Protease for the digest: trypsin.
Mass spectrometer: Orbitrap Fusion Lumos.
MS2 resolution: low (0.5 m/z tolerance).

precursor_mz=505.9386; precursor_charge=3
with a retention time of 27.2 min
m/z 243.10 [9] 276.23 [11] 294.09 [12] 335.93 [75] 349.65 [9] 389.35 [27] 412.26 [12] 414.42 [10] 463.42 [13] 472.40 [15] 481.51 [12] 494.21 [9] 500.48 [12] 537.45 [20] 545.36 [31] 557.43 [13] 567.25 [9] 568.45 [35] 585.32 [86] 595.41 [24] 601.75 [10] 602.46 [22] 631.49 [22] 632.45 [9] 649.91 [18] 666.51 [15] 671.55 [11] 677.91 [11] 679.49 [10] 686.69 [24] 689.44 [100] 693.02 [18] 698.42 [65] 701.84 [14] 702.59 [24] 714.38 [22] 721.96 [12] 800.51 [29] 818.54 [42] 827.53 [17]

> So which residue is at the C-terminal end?
K (lysine).

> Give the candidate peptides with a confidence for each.
LGREELEGSGVLEK
Match confidence: 99%

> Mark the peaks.
y2 at 276.23, y3 at 389.35, y5 at 545.36, y6 at 632.45, y7 at 689.44, y8 at 818.54, y11++ at 595.41, y13++ at 701.84, b5 at 585.32, b6 at 698.42, b7 at 827.53, b7++ at 414.42

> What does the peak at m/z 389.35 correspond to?
The signal at m/z 389.35 is annotated y3: the last 3 residues (LEK), charge 1+.

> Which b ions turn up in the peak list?
b5, b6 and b7.